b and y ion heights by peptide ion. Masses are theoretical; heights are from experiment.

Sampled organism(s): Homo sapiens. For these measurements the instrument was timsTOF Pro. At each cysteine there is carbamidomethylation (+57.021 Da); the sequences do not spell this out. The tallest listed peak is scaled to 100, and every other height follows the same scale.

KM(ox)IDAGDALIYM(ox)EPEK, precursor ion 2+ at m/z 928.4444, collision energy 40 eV
276.138; I=34 b2
373.208; I=77 y3
389.222; I=94 b3
504.249; I=34 b4
575.286; I=57 b5
649.286; I=79 y5
747.334; I=35 b7
812.349; I=99 y6
818.371; I=62 b8
925.434; I=29 y7
931.455; I=100 b9
1044.539; I=29 b10
1109.555; I=51 y9
1352.640; I=21 y12
1580.734; I=51 b14

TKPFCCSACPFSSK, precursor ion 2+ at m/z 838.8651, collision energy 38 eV
230.150; I=91 b2
234.145; I=57 y2
321.177; I=99 y3
468.245; I=7 y4
565.298; I=100 y5
634.302; I=17 b5
725.329; I=69 y6
794.332; I=43 b6
796.366; I=40 y7
881.364; I=8 b7
883.398; I=28 y8
952.402; I=53 b8
1043.428; I=16 y9
1112.432; I=9 b9
1203.459; I=37 y10
1209.485; I=18 b10
1350.528; I=7 y11
1356.553; I=46 b11
1447.580; I=41 y12

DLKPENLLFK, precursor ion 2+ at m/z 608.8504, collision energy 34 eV
294.181; I=56 y2
357.213; I=67 b3
407.265; I=21 y3
520.349; I=90 y4
634.392; I=41 y5
697.352; I=39 b6
763.435; I=36 y6
810.436; I=42 b7
860.488; I=100 y7
988.583; I=21 y8
1070.588; I=58 b9

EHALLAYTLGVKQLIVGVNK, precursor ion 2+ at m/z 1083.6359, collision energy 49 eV
261.156; I=58 y2
267.109; I=47 b2
338.146; I=40 b3
360.224; I=29 y3
417.246; I=30 y4
451.230; I=20 b4
516.314; I=38 y5
564.314; I=68 b5
629.398; I=23 y6
635.351; I=100 b6
742.482; I=21 y7
798.414; I=19 b7
870.541; I=26 y8
899.462; I=30 b8
998.636; I=21 y9
1012.546; I=25 b9
1097.704; I=12 y10
1154.726; I=11 y11
1168.636; I=26 b11
1267.810; I=35 y12
1296.731; I=11 b12
1368.857; I=25 y13
1602.958; I=30 y15

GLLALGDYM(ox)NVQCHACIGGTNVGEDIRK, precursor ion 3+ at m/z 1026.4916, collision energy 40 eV
355.234; I=81 b4
468.318; I=57 b5
525.340; I=23 b6
531.325; I=61 y4
573.299; I=100 y11++
640.366; I=50 b7
709.856; I=89 y13++
717.389; I=62 y6
816.457; I=34 y7
893.920; I=61 y16++
957.949; I=52 y17++
1138.022; I=64 y20++
1145.591; I=69 y11
1219.554; I=55 y21++
1277.068; I=34 y22++
1305.578; I=72 y23++
1362.120; I=42 y24++
1397.639; I=44 y25++

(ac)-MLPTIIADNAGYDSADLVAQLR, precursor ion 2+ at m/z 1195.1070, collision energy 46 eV
288.203; I=56 y2
416.262; I=31 y3
487.299; I=100 y4
586.367; I=52 y5
699.451; I=28 y6
782.448; I=26 b7
814.478; I=40 y7
885.515; I=6 y8
972.547; I=32 y9
1087.574; I=26 y10
1302.640; I=13 b12
1307.659; I=30 y12
1378.696; I=11 y13
1492.739; I=17 y14
1607.766; I=12 y15
1678.803; I=13 y16

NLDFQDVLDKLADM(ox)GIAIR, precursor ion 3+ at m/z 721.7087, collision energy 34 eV
343.161; I=40 b3
359.240; I=23 y3
472.324; I=100 y4
490.230; I=62 b4
529.346; I=73 y5
552.316; I=65 y10++
618.288; I=62 b5
666.371; I=51 y12++
676.381; I=90 y6
715.905; I=63 y13++
773.419; I=72 y14++
791.408; I=48 y7
837.448; I=70 y15++
862.445; I=11 y8
910.982; I=31 y16++
968.496; I=49 y17++
975.529; I=20 y9
1103.624; I=35 y10
1218.651; I=10 y11
1331.735; I=45 y12

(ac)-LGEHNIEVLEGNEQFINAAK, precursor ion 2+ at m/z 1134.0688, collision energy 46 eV
218.150; I=77 y2
403.230; I=100 y4
516.314; I=66 y5
663.382; I=49 y6
791.441; I=53 y7
835.394; I=34 b7
920.484; I=36 y8
934.463; I=34 b8
1034.526; I=58 y9
1047.547; I=36 b9
1091.548; I=66 y10
1176.589; I=10 b10
1220.591; I=68 y11
1233.611; I=54 b11
1333.675; I=93 y12

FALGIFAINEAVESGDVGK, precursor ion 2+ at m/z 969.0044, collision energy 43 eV
389.218; I=57 b4
502.302; I=26 b5
562.283; I=71 y6
649.371; I=68 b6
691.326; I=29 y7
720.408; I=55 b7
790.394; I=39 y8
833.492; I=100 b8
861.431; I=78 y9
1104.517; I=59 y11
1435.706; I=72 y14

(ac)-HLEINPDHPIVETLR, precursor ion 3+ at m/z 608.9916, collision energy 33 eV
293.161; I=43 b2
309.184; I=25 y5++
389.251; I=35 y3
414.253; I=52 y7++
422.203; I=25 b3
431.209; I=24 b7++
482.782; I=24 y8++
499.738; I=44 b8++
518.293; I=39 y4
535.287; I=9 b4
540.296; I=20 y9++
548.265; I=34 b9++
588.822; I=26 y10++
617.362; I=50 y5
645.844; I=40 y11++
649.330; I=46 b5
702.386; I=32 y12++
730.446; I=18 y6
746.383; I=30 b6
766.907; I=30 y13++
823.449; I=16 y14++
827.499; I=100 y7
861.410; I=49 b7
964.557; I=25 y8
998.469; I=11 b8
1079.584; I=4 y9
1176.637; I=17 y10